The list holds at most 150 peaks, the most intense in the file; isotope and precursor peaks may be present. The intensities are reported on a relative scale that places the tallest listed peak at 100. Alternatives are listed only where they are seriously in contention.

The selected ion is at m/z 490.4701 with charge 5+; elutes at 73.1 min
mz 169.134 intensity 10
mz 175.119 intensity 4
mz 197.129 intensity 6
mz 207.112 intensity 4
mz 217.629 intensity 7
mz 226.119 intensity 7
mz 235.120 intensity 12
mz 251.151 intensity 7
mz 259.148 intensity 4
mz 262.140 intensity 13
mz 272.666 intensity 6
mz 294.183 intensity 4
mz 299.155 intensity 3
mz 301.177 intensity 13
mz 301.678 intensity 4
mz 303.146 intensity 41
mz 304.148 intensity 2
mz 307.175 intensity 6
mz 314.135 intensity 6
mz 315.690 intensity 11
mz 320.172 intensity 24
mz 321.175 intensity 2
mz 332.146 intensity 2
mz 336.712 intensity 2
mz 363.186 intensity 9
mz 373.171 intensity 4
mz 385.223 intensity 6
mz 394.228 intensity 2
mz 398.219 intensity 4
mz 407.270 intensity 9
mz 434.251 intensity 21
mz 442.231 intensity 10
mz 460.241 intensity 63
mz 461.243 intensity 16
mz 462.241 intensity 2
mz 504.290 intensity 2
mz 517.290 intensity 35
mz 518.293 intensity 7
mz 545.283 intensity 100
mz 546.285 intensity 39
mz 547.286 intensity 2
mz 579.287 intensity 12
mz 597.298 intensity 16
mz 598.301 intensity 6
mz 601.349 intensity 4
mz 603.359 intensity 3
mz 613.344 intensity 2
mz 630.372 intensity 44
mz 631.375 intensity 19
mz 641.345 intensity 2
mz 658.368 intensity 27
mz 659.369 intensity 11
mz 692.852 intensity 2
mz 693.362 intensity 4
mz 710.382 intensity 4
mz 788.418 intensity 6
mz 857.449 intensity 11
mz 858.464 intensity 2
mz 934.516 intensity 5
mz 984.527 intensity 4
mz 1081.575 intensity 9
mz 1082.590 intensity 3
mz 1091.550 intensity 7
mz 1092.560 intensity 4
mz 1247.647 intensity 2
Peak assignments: 262.14 y_2 +DK, 363.19 y_3 +T, 460.24 y_4 +P, 597.30 y_5 +H, 299.16 y_5 2+, 710.38 y_6 +I, 857.45 y_7 +F, 1091.55 y_9 +SF, 1247.65 y_11 +GV, 692.85 y_12 2+ +H, 320.17 b_2 +YR, 545.28 b_4 +PQ, 658.37 b_5 +L, 601.35 b_10 2+, 442.23 y_4-H2O, 579.29 y_5-H2O, 693.36 y_6-NH3, 303.15 b_2-NH3, 641.35 b_5-NH3, 934.52 b_8-NH3, 517.29 a_4, 630.37 a_5, 169.13 internal-PV-CO, 197.13 internal-PV, 226.12 internal-PQ, 235.12 internal-HP, 251.15 internal-LH, 294.18 internal-PPV, 314.14 internal-PTD, 398.22 internal-FIH, 504.29 internal-PVLHG, 603.36 internal-PVLHGV, 304.15 b_2-NH3 isotope, 321.18 b_2 isotope, 461.24 y_4 isotope, 518.29 a_4 isotope, 546.29 b_4 isotope, 547.29 b_4 2nd isotope, 598.30 y_5 isotope, 631.38 a_5 isotope, 659.37 b_5 isotope, 1092.56 y_9 isotope
Assignment: YRPQLPPVLHGVSFFIHPTDK, probability 99%
Formula: C117H174N30O28
Calculated monoisotopic mass: 2447.3114 Da
Error: +1.1 ppm
Bond coverage: 12 of 20
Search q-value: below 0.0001
Observed mass: 2447.314 Da
Stretches of unproven order: Y1-R2, P3-Q4, P6-L9, G11-V12, S13-F14, D20-K21

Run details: Taxonomy: Arabidopsis thaliana. The study sought candidate interactors of post-Golgi Rab GTPases in Arabidopsis roots. GFP-tagged RAB-A5c, RAB-A2a and RAB-G3f were pulled down with anti-GFP beads from crosslinked microsomes, with untagged wild-type Col-0 plants as control, about three replicates per line. Interactor lists were ranked by comparing the proteomes. Sample conditions: strain: Col-0; material: roots; treatment: naphthyl acetic acid; dose: 5 µM; time: 3 days after treatment (17 days growth); medium: 0.3x Murashige and Skoog, 1% sucrose, liquid; extract: anti-GFP co-immunoprecipitation of crosslinked microsomes. The digestion used trypsin. The mass spectrometer was Q Exactive.